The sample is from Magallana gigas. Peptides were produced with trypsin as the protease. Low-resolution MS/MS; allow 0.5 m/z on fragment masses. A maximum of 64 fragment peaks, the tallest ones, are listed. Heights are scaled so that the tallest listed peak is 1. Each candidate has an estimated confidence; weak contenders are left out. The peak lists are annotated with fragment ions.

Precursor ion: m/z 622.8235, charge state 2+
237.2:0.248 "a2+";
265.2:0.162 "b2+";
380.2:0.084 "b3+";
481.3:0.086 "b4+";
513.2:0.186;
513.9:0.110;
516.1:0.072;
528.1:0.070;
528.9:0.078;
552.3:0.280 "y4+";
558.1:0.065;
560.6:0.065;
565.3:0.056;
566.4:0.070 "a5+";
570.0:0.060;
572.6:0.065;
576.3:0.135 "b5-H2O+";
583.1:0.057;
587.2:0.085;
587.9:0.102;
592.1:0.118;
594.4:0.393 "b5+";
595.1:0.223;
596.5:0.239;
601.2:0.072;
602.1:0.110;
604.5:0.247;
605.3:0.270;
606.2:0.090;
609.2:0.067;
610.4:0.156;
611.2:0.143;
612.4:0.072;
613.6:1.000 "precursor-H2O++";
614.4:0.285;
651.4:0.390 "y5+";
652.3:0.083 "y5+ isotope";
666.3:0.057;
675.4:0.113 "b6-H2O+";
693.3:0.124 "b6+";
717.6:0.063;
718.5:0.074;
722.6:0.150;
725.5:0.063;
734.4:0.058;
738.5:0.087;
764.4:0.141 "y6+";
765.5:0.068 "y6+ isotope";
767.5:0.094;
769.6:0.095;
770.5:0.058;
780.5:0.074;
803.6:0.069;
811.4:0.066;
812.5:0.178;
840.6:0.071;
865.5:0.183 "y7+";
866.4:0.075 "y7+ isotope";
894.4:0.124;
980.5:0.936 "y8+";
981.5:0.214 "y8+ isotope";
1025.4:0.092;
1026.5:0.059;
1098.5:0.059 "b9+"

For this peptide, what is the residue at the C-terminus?
Residue: lysine (K).

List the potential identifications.
TYDTLVYEIK
ID confidence: confident
Alternative assignments: none

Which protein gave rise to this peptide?
SCO1-like protein, mitochondrial (CGI_10004862, K1QH89), residues 200 to 209.

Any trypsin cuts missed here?
No missed sites.